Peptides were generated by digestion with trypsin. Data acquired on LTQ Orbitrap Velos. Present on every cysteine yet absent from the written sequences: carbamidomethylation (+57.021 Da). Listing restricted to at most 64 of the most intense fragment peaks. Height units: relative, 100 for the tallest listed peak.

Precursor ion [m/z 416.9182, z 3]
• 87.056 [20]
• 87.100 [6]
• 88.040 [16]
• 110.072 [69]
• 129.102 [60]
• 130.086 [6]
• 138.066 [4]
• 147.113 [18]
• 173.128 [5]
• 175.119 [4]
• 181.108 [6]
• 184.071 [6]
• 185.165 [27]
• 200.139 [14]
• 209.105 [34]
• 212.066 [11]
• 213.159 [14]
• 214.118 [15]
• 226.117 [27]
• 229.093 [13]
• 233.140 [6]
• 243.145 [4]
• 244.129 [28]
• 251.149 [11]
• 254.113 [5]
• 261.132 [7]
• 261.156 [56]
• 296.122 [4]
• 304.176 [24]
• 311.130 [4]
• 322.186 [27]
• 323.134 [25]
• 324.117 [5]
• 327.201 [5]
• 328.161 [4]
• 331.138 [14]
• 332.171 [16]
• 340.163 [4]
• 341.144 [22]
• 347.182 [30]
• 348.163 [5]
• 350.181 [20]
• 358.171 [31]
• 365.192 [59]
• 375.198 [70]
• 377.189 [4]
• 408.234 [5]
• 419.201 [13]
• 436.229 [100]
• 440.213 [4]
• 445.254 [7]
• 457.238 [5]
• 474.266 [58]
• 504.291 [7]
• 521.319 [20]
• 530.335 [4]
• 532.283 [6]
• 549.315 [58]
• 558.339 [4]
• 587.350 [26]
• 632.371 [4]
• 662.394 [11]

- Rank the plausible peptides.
  NLHALILVNNK (near certain, 99%)

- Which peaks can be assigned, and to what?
  87.056 a1
110.072 immonium H
129.102 y1-H2O
130.086 y1-NH3
147.113 y1
181.108 int. HA-CO
185.165 int. LV-CO
200.139 a2
209.105 int. HA
213.159 int. LV
214.118 int. VN
229.093 int. NN
243.145 y2-H2O
244.129 y2-NH3
251.149 int. LH
261.156 y2
322.186 int. LHA
327.201 int. LVN
328.161 int. VNN
347.182 b3-H2O
348.163 b3-NH3
358.171 y3-NH3
365.192 b3
375.198 y3
408.234 a4
419.201 b4-NH3
436.229 b4
457.238 y4-NH3
474.266 y4
521.319 a5
532.283 b5-NH3
549.315 b5
587.350 y5
662.394 b6

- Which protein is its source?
  Decorin (DCN, P07585), residues 106 to 116.

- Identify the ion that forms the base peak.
  The ion at m/z 436.229 is b4, corresponding to the first 4 residues (NLHA), charge 1+.